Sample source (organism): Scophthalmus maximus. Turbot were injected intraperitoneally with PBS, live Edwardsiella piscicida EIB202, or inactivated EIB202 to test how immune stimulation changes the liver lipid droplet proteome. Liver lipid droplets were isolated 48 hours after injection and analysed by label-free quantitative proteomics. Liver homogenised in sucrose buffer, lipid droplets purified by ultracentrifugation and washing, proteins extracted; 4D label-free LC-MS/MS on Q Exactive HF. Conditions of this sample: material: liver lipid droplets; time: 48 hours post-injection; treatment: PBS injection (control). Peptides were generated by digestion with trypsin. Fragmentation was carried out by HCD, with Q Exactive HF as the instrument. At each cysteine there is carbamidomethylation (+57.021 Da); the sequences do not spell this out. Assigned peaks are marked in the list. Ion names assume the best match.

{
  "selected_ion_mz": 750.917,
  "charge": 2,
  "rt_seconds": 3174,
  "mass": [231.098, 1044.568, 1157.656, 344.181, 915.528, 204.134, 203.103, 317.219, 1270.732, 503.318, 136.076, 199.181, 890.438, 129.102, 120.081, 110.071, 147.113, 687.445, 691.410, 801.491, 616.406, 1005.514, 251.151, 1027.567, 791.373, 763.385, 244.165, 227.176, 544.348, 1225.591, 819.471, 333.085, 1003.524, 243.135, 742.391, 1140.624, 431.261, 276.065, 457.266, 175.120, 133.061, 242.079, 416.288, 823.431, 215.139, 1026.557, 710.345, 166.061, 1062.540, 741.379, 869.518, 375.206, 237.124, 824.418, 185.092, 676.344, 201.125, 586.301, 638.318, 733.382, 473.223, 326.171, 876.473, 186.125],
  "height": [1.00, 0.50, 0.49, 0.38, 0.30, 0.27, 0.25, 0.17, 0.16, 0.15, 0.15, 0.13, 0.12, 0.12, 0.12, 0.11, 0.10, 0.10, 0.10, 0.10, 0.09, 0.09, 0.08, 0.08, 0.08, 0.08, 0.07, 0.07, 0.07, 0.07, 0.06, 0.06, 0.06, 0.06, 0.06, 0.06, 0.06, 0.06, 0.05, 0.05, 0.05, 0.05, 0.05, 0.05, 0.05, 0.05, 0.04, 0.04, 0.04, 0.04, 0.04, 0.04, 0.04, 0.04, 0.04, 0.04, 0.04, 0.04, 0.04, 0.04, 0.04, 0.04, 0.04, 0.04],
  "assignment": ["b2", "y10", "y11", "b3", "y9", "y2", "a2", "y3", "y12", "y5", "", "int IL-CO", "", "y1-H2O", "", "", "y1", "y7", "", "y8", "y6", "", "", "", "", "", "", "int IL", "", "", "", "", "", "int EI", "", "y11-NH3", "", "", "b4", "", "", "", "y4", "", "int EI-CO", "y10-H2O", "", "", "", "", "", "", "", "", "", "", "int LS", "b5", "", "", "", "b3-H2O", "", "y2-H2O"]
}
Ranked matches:
  TEILENNALSVLGK, 0.99
Modifications: none | Molecular formula: C65H113N17O23 | Calculated monoisotopic mass: 1499.8195 Da | Share of listed intensity explained: 67%